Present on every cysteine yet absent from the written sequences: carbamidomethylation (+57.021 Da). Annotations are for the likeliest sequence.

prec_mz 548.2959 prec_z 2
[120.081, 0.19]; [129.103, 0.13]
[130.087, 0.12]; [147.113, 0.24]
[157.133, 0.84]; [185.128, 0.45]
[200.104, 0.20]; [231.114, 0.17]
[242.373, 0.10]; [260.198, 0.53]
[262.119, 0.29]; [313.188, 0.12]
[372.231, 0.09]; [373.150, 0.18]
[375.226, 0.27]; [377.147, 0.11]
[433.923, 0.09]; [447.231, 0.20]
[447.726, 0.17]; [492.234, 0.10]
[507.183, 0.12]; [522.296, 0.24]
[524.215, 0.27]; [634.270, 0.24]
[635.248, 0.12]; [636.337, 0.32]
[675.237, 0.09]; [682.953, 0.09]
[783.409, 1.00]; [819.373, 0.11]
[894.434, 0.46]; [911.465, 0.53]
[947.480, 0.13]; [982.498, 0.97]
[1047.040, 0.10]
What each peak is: 147.113 y1, 260.198 y2, 375.226 y3, 522.296 y4, 636.337 y5, 783.409 y6, 911.465 y7, 982.498 y8, 185.128 b2, 313.188 b3, 129.103 y1-H2O, 130.087 y1-NH3, 894.434 y7-NH3, 447.231 y7-H2O++, 447.726 y7-NH3++, 819.373 b7-NH3, 157.133 a2, 200.104 internal-AQ, 262.119 internal-FN, 377.147 internal-NFD, 524.215 internal-FNFD, 120.081 imm(F)
Match: IAQFNFDIK
Certainty: secure, 99%
Could also be: none
PTMs: none
Calculated mass: 1094.5760 Da
Precursor mass error: +1.1 ppm
Backbone bonds with an ion: 8 of 8
Order not fixed by the main ion series: none

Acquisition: Organisms in this study: Ramazzottius varieornatus and Hypsibius exemplaris. Experimental condition: material: storage cells; treatment: starved 48 h. Protease for the digest: trypsin. Instrument: Orbitrap Exploris 480; fragmentation: HCD.